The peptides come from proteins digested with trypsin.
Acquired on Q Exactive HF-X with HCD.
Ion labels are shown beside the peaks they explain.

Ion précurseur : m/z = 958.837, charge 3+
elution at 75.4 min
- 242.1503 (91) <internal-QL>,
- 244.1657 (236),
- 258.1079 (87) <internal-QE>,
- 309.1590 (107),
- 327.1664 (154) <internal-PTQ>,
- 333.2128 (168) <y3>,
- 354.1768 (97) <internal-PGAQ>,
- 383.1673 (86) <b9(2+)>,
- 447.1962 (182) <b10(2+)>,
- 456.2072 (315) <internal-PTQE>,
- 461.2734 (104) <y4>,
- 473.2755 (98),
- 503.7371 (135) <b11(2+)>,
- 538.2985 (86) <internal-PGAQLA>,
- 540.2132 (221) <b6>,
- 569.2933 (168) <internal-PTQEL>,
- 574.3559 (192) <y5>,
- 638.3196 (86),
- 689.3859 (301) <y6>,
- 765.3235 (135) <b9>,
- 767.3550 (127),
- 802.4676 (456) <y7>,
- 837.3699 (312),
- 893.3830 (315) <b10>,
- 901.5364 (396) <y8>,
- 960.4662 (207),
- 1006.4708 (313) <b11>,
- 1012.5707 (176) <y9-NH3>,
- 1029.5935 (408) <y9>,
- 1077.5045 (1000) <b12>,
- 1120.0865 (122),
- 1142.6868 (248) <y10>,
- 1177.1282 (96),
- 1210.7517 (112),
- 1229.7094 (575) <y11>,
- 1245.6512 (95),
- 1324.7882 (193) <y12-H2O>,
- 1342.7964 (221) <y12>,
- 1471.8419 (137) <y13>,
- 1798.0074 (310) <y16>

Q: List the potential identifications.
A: GNHSGSPGAQLAPTQELSLQVLDLQSVK
Est. probability: 0.99

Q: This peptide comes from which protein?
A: Chromobox protein homolog 2 (Cbx2, P30658), residues 323 to 350.

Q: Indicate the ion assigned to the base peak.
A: The peak at m/z 1077.5045 belongs to b12, i.e. the first 12 residues (GNHSGSPGAQLA), charge 1+.

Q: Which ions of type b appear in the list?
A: b6, b9, b10, b11 and b12.